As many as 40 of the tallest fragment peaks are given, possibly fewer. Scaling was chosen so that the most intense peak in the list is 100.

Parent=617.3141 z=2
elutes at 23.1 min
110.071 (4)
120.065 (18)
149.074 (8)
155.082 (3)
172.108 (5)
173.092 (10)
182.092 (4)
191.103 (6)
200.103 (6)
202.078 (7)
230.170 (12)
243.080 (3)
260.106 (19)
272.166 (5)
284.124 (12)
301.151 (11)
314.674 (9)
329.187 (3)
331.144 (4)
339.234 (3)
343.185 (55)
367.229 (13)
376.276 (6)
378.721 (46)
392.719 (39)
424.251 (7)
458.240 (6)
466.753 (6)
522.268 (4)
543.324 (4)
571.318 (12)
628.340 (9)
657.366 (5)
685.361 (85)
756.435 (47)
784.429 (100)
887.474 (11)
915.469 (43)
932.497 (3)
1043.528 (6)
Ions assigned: b6 784.429, b5 685.361, b5^2 343.185, a6 756.435, b7 915.469, b6^2 392.719, internal-MQ 260.106, y1 120.065, b1 367.229, intact tag 230.170, b3 571.318, y3-H2O 301.151, a7 887.474, y2-H2O 173.092, b4 628.340, b2 424.251, y2 191.103, b8 1043.528, internal-QA 200.103, b7^2 458.240, a5 657.366, internal-QA-CO 172.108, imm. H 110.071, a3 543.324, b8^2 522.268, internal-MQA 331.144, a1 339.234
Call: (tmt)-HGFGGVMQAT
Reliability: 99%
Modifications: a TMT 6/10/11-plex tag on the N-terminus | Monoisotopic mass: 1232.6175 Da | Matched intensity: 82% | Bonds covered: 9 of 9 | Observed mass: 1232.614 Da | Peptide ends: one end was not made by the enzyme

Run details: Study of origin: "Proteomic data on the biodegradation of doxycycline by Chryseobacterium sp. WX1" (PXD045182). The origin of the sample is Chryseobacterium sp. P567. Sample conditions: strain: WX1; material: cells; time: 24 h; medium: doxycycline degradation medium. Digest: trypsin. Acquisition: HCD on Orbitrap Exploris 480.